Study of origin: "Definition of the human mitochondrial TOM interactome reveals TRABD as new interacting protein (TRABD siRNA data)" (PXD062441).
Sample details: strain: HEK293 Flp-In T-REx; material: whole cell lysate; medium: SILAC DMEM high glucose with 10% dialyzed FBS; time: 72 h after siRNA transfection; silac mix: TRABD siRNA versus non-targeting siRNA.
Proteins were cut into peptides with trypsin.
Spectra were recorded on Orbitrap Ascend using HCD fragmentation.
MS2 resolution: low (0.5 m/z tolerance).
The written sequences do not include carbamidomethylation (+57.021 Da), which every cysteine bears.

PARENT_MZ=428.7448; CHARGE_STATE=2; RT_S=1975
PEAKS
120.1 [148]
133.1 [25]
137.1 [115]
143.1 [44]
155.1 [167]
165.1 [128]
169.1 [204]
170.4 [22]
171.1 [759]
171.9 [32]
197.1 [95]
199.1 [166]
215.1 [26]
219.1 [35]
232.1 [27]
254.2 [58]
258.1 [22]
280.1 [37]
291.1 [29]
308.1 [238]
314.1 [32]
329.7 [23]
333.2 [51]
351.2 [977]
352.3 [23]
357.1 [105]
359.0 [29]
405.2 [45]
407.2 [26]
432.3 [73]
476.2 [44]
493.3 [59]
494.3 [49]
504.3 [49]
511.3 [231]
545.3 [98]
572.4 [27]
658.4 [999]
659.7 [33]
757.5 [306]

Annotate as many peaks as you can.
155.1: y1 +K[Label:13C(6)15N(2)], 254.2: y2 +V, 351.2: y3 +P, 511.3: y4 +C, 658.4: y5 +F, 329.7: y5^2, 757.5: y6 +V, 199.1: b2 +VV, 137.1: y1-18, 333.2: y3-18, 493.3: y4-18, 171.1: a2, 120.1: immonium F, 352.3: y3+i

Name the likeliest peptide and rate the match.
VVFCPVK[Label:13C(6)15N(2)], firm

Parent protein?
SUMO-activating enzyme subunit 1 (SAE1, Q9UBE0), residues 211 to 217.

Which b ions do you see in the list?
b2.

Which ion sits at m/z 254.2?
The peak at m/z 254.2 is the ion y2, which here means the last 2 residues (VK), charge 1+.

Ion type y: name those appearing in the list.
y1, y2, y3, y4, y5 and y6.